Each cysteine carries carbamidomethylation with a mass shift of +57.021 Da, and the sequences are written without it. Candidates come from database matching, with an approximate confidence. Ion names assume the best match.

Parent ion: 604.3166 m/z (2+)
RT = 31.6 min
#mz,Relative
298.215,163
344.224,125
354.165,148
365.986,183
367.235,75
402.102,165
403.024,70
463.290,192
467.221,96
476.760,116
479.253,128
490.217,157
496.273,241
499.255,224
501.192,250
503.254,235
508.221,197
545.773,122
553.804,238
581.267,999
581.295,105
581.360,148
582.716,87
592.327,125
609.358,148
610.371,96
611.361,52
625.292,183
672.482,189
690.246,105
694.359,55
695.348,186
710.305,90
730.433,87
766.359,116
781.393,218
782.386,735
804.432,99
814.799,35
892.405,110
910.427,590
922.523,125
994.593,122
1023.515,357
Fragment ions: [(467.22, "y3 +EYR"), (581.27, "y5 +GG"), (694.36, "y6 +L"), (781.39, "y7 +S"), (910.43, "y8 +E"), (1023.52, "y9 +I"), (298.22, "b3 +ALI"), (892.41, "y8-H2O"), (503.25, "y9-H2O 2+"), (496.27, "b5-H2O"), (609.36, "b6-H2O")]
Sequence: ALIESLGGEYR - almost certain
Chemical formula: C53H86N14O18; Explained intensity: 39%; Backbone bonds with an ion: 6 of 10; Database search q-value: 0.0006; Protein match: FAD-dependent dehydrogenase (CCNA_01490, A0A0H3C7H0); Residues: 218-228; Observed mass: 1206.619 Da; Order not shown by the fragments: A1-L2, E9-R11

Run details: The sample was taken from Caulobacter vibrioides NA1000. Digestion of the proteins employed trypsin. The peptides were measured on timsTOF Pro.